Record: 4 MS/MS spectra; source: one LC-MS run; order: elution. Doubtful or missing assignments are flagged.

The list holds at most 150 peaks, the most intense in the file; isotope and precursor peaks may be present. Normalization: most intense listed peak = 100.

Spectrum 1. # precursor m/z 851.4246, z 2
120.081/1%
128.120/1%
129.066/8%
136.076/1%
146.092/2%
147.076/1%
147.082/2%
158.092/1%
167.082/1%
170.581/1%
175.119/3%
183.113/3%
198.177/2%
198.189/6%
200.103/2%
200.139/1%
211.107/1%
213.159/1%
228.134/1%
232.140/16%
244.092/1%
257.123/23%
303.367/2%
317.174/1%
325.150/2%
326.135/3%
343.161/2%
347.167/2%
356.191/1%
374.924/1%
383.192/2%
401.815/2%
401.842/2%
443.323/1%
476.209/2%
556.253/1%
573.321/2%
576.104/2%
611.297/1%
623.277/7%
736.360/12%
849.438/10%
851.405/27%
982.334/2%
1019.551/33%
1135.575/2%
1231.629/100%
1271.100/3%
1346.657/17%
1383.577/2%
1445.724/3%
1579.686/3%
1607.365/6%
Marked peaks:
175.119 y1
1231.629 y9
1346.657 y10
228.134 b2
356.191 b3
158.092 y1-NH3
211.107 b2-NH3
200.139 a2
244.092 internal QD
120.081 imm(F)
136.076 imm(Y)
Matches:
* INQDFAKNYNRYR: weak, 55%
Measured neutral mass: 1700.835 Da

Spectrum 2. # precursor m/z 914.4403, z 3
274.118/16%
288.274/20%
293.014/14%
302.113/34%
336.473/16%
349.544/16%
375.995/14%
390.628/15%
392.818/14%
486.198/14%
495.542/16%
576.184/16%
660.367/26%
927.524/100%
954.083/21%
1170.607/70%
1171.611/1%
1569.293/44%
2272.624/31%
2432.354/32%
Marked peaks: no ion series assigned
Matches: no reliable match
Measured neutral mass: 2740.299 Da

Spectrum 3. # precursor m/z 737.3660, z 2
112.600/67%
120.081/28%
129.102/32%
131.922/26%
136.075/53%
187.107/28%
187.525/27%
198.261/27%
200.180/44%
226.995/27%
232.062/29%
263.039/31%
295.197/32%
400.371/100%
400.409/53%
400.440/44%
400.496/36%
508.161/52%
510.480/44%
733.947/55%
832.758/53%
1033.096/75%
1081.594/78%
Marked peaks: no ion series assigned
Matches: unassigned
Measured neutral mass: 1472.717 Da

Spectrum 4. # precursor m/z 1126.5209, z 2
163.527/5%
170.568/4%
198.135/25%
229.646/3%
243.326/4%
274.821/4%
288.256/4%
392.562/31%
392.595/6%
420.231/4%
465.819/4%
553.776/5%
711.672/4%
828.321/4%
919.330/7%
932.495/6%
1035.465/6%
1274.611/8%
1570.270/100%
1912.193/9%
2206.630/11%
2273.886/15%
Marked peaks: no ion series assigned
Matches: not identified
Measured neutral mass: 2251.027 Da

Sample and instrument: In terms of species, the sample is from Schistosoma mansoni. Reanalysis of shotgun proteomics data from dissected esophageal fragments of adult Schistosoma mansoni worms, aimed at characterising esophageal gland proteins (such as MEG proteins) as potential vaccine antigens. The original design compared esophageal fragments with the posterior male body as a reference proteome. Sample conditions: material: esophageal fragment of adult worm; time: adult, 45 days after mouse infection. Peptides were produced with trypsin as the protease. Recorded on Q Exactive HF.